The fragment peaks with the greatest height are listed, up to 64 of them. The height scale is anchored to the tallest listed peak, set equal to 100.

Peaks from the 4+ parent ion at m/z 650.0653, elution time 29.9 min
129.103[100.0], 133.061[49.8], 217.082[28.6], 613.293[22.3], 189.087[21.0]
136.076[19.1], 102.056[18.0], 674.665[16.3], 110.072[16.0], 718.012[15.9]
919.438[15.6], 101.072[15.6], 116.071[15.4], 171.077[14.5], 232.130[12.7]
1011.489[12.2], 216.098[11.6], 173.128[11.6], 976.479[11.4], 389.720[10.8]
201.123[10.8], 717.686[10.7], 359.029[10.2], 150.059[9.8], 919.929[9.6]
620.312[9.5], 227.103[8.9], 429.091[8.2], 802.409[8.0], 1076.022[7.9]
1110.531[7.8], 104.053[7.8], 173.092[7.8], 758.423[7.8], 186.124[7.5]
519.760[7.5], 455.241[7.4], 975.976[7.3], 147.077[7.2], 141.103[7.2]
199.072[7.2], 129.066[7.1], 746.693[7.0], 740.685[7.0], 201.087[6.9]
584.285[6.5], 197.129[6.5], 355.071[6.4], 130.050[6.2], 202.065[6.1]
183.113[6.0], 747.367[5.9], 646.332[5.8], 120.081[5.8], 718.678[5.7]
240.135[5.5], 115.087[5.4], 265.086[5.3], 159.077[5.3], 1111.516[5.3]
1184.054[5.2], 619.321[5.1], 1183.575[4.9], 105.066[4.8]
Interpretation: RKVQHEMEEAQERADIAESQVN (confident)
Chemical formula: C105H173N35O40S
Theoretical neutral mass: 2596.2300 Da
Measured neutral mass: 2596.232 Da
Order not fixed by the main ion series: R1-E6, A10-D15
Peak labels: 101.072 -> immonium Q; 102.056 -> immonium E; 104.053 -> immonium M; 110.072 -> immonium H; 133.061 -> y1; 232.130 -> y2; 389.720 -> b6++; 455.241 -> b7++; 519.760 -> b8++; 584.285 -> b9++; 613.293 -> b15+++; 674.665 -> b17+++; 717.686 -> b18+++; 746.693 -> b19+++; 919.438 -> b15++; 975.976 -> b16++; 976.479 -> b16++ isotope; 1011.489 -> b17++; 1076.022 -> b18++; 1110.531 -> b19-H2O++; 1183.575 -> b20++

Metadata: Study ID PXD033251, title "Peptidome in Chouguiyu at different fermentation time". Source species: Siniperca chuatsi. Recorded for this sample: material: fermented fish (Chouguiyu); treatment: spontaneous fermentation; time: 8 days fermentation; extract: peptide extract (0.01 M HCl, ethanol deproteinised). No protease was used to prepare these peptides. Instrument: Q Exactive HF; fragmentation: HCD.